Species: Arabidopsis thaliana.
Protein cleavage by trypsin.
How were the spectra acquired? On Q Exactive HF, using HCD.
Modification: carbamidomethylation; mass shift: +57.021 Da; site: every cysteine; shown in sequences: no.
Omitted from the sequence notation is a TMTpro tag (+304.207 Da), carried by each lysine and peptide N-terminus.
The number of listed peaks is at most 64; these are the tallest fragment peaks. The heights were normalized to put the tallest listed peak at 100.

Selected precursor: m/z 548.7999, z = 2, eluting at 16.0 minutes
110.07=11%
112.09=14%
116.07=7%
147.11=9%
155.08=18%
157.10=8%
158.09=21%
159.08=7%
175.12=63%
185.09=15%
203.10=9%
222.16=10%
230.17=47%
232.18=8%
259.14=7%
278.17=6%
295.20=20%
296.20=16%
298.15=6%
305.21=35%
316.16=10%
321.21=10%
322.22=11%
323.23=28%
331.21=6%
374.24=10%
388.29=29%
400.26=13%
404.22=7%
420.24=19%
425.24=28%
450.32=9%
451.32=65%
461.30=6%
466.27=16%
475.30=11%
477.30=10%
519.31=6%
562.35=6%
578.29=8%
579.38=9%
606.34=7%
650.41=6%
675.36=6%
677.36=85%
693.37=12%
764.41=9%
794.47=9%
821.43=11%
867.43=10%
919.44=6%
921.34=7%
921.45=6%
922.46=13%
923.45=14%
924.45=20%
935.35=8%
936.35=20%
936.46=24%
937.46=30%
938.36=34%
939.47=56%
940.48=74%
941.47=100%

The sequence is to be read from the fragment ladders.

The precursor sits at m/z 548.7999 with charge 2+, so the neutral mass is 1095.585 Da.

y ions in order from the C-terminus, measured from water plus a proton (19.018):
y1 175.12: +156.10 = R
y 404.22: +229.10 = a gap (could be Q + T, in either order)
y 578.29: +174.07 = a gap consistent with S + S
y 677.36: +99.07 = V
Taking the last y ion from MH+ leaves 419.23 = D with the terminal +304.21

Series: b; read from: N-terminus; start: a proton (1.007):
b1 420.24: +419.23 = D with the terminal +304.21
b2 519.31: +99.07 = V
b3 606.34: +87.03 = S
b4 693.37: +87.03 = S
b5 764.41: +71.04 = A
b6 821.43: +57.02 = G
Mass difference, last b ion to MH+ minus H2O: 257.15 = a gap (could be R + T, in either order)

From b 821.43, y 175.12 and the neutral mass: 101.05 = T

The sequence assigned to this spectrum is DVSSAGTR, and its computed mass is 1095.584 Da.

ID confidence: 99%
Peak annotations: R-NH3 immonium = 112.09; y1-NH3 = 158.09; y1 = 175.12; y2-NH3 = 259.14; whole tag = 305.21; y3-NH3 = 316.16; y4 = 404.22; b1 = 420.24; b2 = 519.31; y6 = 578.29; b3 = 606.34; b4-H2O = 675.36; y7 = 677.36; b4 = 693.37; b5 = 764.41; b6 = 821.43